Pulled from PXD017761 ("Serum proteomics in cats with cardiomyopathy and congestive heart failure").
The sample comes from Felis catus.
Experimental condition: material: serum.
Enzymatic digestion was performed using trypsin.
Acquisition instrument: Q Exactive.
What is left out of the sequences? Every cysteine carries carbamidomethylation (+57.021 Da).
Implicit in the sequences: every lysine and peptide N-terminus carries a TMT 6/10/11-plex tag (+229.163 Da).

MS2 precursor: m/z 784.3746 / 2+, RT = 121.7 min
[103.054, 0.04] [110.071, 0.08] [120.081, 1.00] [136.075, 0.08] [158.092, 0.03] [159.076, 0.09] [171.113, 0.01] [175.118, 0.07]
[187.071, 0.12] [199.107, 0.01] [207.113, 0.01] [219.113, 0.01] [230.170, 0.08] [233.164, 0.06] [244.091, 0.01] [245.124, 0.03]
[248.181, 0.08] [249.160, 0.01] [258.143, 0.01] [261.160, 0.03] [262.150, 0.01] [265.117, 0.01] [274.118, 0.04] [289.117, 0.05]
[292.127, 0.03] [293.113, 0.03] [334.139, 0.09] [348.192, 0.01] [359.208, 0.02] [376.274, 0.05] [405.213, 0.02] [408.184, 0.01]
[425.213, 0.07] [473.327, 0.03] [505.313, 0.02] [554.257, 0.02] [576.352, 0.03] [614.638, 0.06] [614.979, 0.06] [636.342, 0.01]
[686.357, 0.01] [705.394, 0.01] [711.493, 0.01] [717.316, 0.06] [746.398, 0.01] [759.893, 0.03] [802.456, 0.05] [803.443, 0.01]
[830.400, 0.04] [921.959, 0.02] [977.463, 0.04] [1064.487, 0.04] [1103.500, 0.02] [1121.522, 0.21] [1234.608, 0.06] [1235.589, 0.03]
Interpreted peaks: no assignments
Possible identities: not identified